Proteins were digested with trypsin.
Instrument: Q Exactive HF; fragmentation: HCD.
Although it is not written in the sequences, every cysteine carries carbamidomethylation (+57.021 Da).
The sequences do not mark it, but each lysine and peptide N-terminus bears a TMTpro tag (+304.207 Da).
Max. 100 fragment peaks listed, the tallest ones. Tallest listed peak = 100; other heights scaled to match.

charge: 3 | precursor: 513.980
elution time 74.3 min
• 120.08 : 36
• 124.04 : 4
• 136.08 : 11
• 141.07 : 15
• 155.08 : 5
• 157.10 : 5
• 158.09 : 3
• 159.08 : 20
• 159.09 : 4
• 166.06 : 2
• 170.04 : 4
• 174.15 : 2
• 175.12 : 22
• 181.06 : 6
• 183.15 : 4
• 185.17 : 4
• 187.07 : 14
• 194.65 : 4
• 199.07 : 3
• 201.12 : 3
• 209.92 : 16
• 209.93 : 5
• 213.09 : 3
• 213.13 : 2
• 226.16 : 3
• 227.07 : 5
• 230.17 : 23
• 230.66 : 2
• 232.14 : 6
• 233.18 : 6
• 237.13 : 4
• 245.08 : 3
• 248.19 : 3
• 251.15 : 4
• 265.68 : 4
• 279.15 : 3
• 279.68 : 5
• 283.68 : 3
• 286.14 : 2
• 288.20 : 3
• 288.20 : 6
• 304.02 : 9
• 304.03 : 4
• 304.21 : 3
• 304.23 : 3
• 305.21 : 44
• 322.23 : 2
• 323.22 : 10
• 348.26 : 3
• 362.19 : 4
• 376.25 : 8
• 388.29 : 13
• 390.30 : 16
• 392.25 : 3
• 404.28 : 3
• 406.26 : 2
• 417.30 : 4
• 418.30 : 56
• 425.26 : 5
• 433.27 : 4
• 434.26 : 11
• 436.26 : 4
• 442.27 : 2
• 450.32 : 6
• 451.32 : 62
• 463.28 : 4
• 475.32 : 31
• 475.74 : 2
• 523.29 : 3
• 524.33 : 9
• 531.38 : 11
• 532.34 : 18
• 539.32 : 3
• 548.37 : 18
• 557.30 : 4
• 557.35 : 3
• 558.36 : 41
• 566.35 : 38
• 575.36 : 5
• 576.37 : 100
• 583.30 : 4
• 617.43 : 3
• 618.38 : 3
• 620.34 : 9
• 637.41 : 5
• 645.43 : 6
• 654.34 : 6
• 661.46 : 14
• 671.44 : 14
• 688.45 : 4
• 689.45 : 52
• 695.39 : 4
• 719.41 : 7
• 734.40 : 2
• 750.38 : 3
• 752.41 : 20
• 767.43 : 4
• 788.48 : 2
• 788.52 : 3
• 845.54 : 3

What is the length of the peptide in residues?
The peptide is 9 residues long.

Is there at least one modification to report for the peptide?
No, there is none to report.

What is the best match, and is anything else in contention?
LGTLVGEDK
Estimated confidence: firm
Could also be: n/a

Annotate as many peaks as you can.
GT-H2O internal = 141.07, VG internal = 157.10, GT internal = 159.08, GE internal = 187.07, y1 2+ = 226.16, ED-H2O internal = 227.07, ED internal = 245.08, y2 2+ = 283.68, VGE internal = 286.14, cleaved tag = 305.21, a1 = 390.30, b1 = 418.30, y1 = 451.32, b2 = 475.32, a3 = 548.37, b3-H2O = 558.36, y2 = 566.35, b3 = 576.37, a4 = 661.46, b4-H2O = 671.44, b4 = 689.45, y3 = 695.39, y4-H2O = 734.40, y4 = 752.41, b5 = 788.52, b6 = 845.54

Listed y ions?
y1, y2, y3 and y4.

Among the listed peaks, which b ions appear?
b1, b2, b3, b4, b5 and b6.

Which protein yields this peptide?
NADH dehydrogenase [ubiquinone] 1 alpha subcomplex subunit 12 (Ndufa12, F1LXA0), residues 39 to 47 (shared; other genes: 1).